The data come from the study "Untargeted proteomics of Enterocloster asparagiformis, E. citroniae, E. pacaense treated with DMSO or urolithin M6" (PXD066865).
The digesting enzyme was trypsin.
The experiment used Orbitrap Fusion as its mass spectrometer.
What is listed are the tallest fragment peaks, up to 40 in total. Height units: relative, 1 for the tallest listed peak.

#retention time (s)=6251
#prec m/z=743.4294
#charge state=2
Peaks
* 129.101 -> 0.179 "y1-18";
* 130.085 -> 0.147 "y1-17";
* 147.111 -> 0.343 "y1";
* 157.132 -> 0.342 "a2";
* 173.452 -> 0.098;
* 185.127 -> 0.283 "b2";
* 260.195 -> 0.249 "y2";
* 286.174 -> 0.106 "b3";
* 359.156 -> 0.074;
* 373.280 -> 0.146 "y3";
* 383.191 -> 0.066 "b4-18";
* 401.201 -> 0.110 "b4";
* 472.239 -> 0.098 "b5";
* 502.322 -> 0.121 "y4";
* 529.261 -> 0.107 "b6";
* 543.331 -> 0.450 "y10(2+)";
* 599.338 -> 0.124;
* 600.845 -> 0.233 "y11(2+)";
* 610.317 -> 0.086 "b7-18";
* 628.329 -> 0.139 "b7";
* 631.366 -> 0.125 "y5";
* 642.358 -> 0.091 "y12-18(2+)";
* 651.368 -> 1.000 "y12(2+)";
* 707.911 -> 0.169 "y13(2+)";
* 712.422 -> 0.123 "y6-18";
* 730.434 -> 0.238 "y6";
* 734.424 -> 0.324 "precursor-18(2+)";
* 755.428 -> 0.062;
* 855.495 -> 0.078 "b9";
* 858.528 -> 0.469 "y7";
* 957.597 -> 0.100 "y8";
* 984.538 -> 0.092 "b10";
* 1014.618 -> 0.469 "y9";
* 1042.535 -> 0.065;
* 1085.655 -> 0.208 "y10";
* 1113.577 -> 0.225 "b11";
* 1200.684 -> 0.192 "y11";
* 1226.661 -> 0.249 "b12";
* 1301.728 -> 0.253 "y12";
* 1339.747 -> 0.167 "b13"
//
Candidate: ALTDAGVKVEELLK, very strong, 99%
Calculated monoisotopic mass: 1484.8450 Da; Backbone bonds with an ion: 13 of 13; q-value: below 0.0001; Organism: [Clostridium] asparagiforme; Observed mass: 1484.844 Da